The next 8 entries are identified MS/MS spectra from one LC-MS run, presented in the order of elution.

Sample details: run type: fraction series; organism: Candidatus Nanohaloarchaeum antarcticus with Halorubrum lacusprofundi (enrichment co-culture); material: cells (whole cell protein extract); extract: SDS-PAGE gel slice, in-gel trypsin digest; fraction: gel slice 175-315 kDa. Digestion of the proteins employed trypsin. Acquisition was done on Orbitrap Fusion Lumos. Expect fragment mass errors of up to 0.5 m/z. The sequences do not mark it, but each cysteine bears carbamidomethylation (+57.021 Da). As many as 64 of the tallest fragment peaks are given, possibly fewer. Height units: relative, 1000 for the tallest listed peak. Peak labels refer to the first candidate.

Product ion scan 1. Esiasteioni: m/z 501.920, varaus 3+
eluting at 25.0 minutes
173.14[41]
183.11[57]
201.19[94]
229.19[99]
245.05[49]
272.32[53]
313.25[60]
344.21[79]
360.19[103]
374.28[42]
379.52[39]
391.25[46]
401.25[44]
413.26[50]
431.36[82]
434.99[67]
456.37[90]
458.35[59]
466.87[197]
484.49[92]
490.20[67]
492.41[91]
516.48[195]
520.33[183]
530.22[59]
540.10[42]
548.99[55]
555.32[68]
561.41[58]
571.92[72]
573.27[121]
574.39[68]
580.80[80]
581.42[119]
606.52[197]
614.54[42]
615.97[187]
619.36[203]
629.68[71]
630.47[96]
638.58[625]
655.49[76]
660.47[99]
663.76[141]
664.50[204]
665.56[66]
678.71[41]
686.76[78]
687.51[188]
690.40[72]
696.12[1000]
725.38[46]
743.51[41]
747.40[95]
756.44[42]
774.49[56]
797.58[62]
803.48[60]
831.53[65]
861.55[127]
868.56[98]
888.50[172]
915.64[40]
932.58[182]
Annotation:
201.19 a2
229.19 b2
272.32 y2
313.25 b6-18^2
344.21 b3
374.28 y6^2
401.25 y3-18
431.36 y7^2
466.87 y8^2
516.48 y9^2
520.33 y4
580.80 y10^2
619.36 y5
638.58 y11^2
696.12 y12^2
747.40 y6
861.55 y7
932.58 y8
Rank 1: LDDEVANKVTM[Oxidation]PR
Estimated confidence: 99%

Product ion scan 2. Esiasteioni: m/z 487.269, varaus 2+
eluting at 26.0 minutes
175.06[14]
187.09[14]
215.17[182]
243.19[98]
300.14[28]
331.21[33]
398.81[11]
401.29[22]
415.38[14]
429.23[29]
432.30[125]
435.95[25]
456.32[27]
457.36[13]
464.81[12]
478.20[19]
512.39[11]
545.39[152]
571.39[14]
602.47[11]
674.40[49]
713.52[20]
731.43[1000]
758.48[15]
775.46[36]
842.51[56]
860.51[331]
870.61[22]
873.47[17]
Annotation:
215.17 a2
243.19 b2
300.14 b3
331.21 y3
401.29 a4
429.23 b4
432.30 y4
545.39 y5
674.40 y6
731.43 y7
842.51 y8-18
860.51 y8
Rank 1: LEGEITGVR
Estimated confidence: 99%

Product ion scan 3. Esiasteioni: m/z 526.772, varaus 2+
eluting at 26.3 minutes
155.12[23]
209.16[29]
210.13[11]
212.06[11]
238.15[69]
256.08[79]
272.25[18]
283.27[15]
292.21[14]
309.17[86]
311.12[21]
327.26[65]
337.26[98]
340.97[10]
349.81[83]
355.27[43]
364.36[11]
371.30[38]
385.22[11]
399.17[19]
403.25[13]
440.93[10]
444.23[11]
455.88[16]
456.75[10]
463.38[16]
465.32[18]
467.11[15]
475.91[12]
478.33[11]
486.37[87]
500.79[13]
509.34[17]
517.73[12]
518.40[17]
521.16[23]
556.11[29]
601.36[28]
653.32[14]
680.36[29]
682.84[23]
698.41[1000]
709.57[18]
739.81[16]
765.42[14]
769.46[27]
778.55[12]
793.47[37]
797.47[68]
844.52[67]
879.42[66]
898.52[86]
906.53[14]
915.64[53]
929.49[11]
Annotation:
155.12 b2
238.15 b3-18
256.08 b3
327.26 a4
337.26 b4-18
349.81 y6^2
355.27 b4
371.30 y3
486.37 y4
601.36 y5
680.36 y6-18
698.41 y6
797.47 y7
898.52 y8
Rank 1: GPTVPDDVPR
Estimated confidence: 99%

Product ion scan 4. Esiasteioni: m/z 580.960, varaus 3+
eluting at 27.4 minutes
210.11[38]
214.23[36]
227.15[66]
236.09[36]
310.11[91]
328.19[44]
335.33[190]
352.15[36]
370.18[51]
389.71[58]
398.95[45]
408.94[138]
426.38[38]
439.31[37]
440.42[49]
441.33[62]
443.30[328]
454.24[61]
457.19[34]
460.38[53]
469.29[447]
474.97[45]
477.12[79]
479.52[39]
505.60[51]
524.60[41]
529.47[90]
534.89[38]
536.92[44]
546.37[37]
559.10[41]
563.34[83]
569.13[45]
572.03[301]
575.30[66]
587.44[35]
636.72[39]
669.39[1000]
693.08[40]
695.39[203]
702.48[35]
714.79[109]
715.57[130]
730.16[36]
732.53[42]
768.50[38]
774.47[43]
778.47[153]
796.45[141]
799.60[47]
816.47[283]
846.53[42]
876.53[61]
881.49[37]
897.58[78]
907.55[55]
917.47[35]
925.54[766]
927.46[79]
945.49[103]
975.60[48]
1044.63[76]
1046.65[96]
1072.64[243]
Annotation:
328.19 y3-18
335.33 y6^2
370.18 b4
398.95 b8^2
408.94 y7^2
443.30 y4
469.29 b5
536.92 b10^2
669.39 y6
695.39 b7
778.47 b8-18
796.45 b8
816.47 y7
907.55 b9-18
925.54 b9
927.46 y8-18
945.49 y8
1046.65 y9
1072.64 b10
Rank 1: RAAAVPETEFPEPGNR
Estimated confidence: 99%

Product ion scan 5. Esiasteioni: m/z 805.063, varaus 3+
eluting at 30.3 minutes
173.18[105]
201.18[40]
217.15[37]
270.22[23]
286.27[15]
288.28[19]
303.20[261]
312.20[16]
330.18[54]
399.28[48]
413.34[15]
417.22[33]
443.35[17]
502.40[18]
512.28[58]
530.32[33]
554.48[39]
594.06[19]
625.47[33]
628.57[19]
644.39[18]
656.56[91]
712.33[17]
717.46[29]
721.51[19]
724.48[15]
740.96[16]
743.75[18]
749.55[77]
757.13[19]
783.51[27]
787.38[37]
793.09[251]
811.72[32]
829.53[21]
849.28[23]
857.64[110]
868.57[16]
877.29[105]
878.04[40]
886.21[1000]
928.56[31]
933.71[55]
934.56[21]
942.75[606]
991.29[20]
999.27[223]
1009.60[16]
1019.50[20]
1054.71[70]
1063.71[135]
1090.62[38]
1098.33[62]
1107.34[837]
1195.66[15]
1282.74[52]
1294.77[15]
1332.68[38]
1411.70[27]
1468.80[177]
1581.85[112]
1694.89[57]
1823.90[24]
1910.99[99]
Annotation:
173.18 a2
201.18 b2
270.22 b3-18
303.20 y2
399.28 b4-18
417.22 b4
512.28 b5-18
530.32 b5
554.48 y9^2
625.47 b6-18
656.56 y11^2
717.46 y6
749.55 y13^2
793.09 y14^2
829.53 b8
857.64 y15^2
886.21 y16^2
942.75 y17^2
999.27 y18^2
1054.71 y19-18^2
1063.71 y19^2
1090.62 y9-17
1107.34 y20^2 or y9
Rank 1: TVSELLGESGEGFPHRGEIDQR
Estimated confidence: 99%

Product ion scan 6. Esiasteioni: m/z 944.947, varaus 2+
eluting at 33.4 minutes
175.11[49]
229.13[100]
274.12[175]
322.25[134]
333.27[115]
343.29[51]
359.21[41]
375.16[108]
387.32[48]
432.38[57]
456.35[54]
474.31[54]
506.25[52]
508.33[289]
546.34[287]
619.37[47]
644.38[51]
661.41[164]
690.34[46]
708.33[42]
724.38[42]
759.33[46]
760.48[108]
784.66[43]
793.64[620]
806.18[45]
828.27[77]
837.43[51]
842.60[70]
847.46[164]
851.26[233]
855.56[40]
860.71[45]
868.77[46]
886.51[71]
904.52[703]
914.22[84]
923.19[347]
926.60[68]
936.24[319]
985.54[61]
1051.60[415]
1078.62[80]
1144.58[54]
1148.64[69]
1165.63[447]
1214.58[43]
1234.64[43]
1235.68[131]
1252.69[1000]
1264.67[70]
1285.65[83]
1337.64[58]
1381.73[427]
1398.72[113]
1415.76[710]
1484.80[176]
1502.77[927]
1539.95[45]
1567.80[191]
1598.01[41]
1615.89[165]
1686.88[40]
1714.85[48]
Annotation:
175.11 y1
274.12 b3
333.27 y3
359.21 a4
387.32 b4
432.38 y4
456.35 b5-18
474.31 b5
546.34 y5
619.37 b6-18
644.38 y6-17
661.41 y6
708.33 y13^2
724.38 b7
760.48 y7
847.46 y8
886.51 y9-18
904.52 y9
936.24 prec-18^2
985.54 b9
1051.60 y10
1148.64 y11-17
1165.63 y11
1234.64 y12-18
1235.68 y12-17
1252.69 y12
1398.72 y13-17
1415.76 y13
1484.80 y14-18
1502.77 y14
1615.89 y15
1686.88 a17
1714.85 b17
Rank 1: AAMLSYSNFGSVDNVGTR
Estimated confidence: 99%

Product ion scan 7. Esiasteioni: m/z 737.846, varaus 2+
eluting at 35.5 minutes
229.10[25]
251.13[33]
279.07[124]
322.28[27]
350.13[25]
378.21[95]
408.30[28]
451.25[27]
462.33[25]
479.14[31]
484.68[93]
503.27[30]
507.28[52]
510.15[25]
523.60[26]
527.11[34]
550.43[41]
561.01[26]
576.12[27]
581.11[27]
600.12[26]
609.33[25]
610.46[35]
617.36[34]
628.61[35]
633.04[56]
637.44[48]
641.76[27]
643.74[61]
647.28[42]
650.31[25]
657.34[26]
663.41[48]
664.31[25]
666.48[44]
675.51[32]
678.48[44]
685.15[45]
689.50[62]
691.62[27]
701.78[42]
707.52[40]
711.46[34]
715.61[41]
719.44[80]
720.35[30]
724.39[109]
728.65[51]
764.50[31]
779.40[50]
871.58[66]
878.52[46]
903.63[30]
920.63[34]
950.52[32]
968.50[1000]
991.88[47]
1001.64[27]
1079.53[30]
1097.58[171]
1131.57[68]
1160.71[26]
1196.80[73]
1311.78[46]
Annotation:
251.13 a2
279.07 b2
322.28 y2
350.13 a3
378.21 b3
451.25 y3
484.68 y8^2
507.28 b4
550.43 y4
637.44 y5
724.39 y6
871.58 y7
950.52 y8-18
968.50 y8
1079.53 y9-18
1097.58 y9
1311.78 y11
Rank 1: YDVEPFSSVEFR
Estimated confidence: 99%

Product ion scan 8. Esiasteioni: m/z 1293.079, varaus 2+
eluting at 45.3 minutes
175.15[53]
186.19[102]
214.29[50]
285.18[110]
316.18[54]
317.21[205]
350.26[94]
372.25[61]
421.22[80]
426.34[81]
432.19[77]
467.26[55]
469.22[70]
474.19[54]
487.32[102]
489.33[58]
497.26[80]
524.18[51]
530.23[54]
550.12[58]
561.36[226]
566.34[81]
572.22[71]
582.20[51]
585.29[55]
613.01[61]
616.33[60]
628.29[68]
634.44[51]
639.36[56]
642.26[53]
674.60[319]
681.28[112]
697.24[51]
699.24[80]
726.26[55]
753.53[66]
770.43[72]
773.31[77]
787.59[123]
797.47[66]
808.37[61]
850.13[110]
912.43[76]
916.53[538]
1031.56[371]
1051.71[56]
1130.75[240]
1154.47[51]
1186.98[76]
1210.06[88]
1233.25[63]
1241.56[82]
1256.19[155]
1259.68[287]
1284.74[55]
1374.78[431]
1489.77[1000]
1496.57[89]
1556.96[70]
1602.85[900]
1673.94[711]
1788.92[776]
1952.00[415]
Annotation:
175.15 y1
186.19 a2
214.29 b2
285.18 b3
317.21 y3
372.25 b4
432.19 y4
469.22 b5-18
487.32 b5
561.36 y5
616.33 b6-18
634.44 b6
674.60 y6
770.43 y7-17
787.59 y7
797.47 b7
912.43 b8
916.53 y8
1031.56 y9
1130.75 y10
1259.68 y11
1374.78 y12
1489.77 y13
1602.85 y14
1673.94 y15
1788.92 y16
1952.00 y17
Rank 1: NVASDFYDALDDEVDELLEDAAR
Estimated confidence: 99%